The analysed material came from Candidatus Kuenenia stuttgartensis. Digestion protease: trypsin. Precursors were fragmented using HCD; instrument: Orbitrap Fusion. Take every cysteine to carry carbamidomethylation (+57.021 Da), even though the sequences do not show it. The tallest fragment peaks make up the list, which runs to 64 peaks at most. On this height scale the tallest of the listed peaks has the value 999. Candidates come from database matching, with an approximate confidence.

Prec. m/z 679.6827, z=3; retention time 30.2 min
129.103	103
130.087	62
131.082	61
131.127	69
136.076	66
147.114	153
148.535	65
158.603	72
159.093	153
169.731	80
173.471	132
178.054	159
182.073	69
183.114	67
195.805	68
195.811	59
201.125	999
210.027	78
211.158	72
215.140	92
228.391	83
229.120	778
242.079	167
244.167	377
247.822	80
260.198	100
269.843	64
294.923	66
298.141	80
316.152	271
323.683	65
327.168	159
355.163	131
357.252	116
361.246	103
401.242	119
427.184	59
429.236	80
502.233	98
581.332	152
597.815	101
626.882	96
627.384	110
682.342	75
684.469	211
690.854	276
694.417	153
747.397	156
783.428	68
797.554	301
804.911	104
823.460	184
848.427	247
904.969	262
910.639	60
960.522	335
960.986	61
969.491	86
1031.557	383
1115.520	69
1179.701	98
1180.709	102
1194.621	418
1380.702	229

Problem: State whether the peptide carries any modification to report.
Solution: Negative.

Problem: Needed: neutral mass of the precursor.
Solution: 2036.026 Da, i.e. (m/z − 1.00728) × 3.

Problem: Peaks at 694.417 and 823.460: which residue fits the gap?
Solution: The residue mass of glutamate (E) is 129.043, which matches the gap of 129.043.

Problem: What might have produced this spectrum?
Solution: {"VELSDIWYAHELGYTLK": "99%"}

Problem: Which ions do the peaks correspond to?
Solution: 129.103 y1-H2O, 130.087 y1-NH3, 136.076 imm. Y, 147.114 y1, 159.093 imm. W, 201.125 a2, 215.140 int(TL), 229.120 b2, 260.198 y2, 298.141 int(LSD-H2O), 316.152 int(LSD), 361.246 y3, 401.242 a4, 429.236 b4, 502.233 int(SDIW), 581.332 y5, 597.815 y10^2+, 682.342 y11-NH3^2+, 690.854 y11^2+, 694.417 y6, 747.397 y12^2+, 804.911 y13^2+, 823.460 y7, 848.427 y14^2+, 904.969 y15^2+, 960.522 y8, 960.986 y16-NH3^2+, 969.491 y16^2+, 1031.557 y9, 1194.621 y10, 1380.702 y11

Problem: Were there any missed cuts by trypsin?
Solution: No missed sites.

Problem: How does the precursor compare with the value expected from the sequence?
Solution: Calculated m/z: 679.6824; error: +0.4 ppm.

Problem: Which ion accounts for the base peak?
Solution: m/z 201.125, ion a2, the first 2 residues (VE), charge 1+, minus CO.